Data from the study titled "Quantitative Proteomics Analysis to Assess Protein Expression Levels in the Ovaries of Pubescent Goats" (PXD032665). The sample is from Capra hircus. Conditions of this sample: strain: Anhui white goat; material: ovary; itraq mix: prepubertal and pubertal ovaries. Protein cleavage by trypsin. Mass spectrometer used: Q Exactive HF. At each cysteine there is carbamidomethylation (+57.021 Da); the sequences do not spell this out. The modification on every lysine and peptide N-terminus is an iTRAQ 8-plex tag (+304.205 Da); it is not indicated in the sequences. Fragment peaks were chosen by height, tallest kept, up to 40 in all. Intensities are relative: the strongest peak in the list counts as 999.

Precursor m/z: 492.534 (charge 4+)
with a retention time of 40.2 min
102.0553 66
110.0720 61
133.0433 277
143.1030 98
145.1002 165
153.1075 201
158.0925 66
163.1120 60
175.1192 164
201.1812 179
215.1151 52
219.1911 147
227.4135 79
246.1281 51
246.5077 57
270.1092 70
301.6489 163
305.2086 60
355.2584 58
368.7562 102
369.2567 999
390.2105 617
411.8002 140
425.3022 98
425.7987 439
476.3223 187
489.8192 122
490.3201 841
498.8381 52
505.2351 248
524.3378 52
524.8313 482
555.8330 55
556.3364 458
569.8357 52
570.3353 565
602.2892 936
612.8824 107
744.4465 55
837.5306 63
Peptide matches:
  KLECILPDGTGR | confident, 99%
Mods: only the fixed ones | Elemental formula: C71[13C]14H147N23[15N]2O25S | Theoretical neutral mass: 1966.1131 Da | Backbone bonds with an ion: 8 of 11 | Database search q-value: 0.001 | Neutral mass: 1966.107 Da | Order not fixed by the main ion series: G9-G11
Ions assigned: 102.0553 is immonium E, 133.0433 is immonium C(cam), 158.0925 is y1-17, 175.1192 is y1, 215.1151 is y2-17, 270.1092 is internal-PDG, 301.6489 is y6^2, 369.2567 is b1^2, 390.2105 is y4, 425.7987 is b2^2, 490.3201 is b3^2, 505.2351 is y5, 570.3353 is b4^2, 602.2892 is y6